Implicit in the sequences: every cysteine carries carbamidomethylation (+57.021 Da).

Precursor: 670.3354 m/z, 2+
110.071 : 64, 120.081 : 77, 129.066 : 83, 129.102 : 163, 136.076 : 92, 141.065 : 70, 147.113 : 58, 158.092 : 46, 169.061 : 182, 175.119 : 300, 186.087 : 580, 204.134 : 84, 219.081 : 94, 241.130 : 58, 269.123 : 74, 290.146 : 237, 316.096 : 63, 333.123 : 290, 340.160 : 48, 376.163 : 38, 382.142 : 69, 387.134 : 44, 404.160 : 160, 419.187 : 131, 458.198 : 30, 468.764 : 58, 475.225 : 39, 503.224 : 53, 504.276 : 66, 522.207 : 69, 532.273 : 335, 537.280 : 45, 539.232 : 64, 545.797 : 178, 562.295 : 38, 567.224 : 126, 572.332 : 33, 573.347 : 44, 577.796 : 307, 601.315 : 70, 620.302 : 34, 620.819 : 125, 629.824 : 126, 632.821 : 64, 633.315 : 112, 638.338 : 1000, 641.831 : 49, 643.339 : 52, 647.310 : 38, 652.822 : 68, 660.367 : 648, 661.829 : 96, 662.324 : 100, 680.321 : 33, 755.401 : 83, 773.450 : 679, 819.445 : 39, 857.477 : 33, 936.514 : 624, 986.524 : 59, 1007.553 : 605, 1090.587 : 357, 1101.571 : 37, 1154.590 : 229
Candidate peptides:
1. GQM(+15.99)AYIKLEDR, near certain, 99%
Mass error: -2.9 ppm | Intensity explained: 84% | From protein: Adaptin ear-binding coat-associated protein 2 (NECAP2, Q9NVZ3) | Position in protein: 52-62 | Protein's organism: Homo sapiens
Annotation:
175.119,y1 +R
290.146,y2 +D
419.187,y3 +E
532.273,y4 +L
660.367,y5 +K
773.450,y6 +I
936.514,y7 +Y
468.764,y7²⁺
1007.553,y8 +A
504.276,y8²⁺
1154.590,y9 +M(+15.99)
577.796,y9²⁺
641.831,y10²⁺ +Q
186.087,b2 +GQ
333.123,b3 +M(+15.99)
404.160,b4 +A
567.224,b5 +Y
643.339,y5-NH3
1090.587,y9-CH4SO
545.797,y9-CH4SO²⁺
632.821,y10-H2O²⁺
633.315,y10-NH3²⁺
169.061,b2-NH3
269.123,b3-CH4SO
316.096,b3-NH3
340.160,b4-CH4SO
387.134,b4-NH3
503.224,b5-CH4SO
986.524,b9-CH4SO
158.092,a2
376.163,a4
539.232,a5
638.338,prec-CH4SO²⁺
661.829,prec-NH3²⁺
219.081,int(M(+15.99)A)
382.142,int(M(+15.99)AY)
136.076,immonium Y
662.324,prec-NH3²⁺ M+1

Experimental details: The specimen is from Homo sapiens. Digest: trypsin. Which fragmentation method? HCD.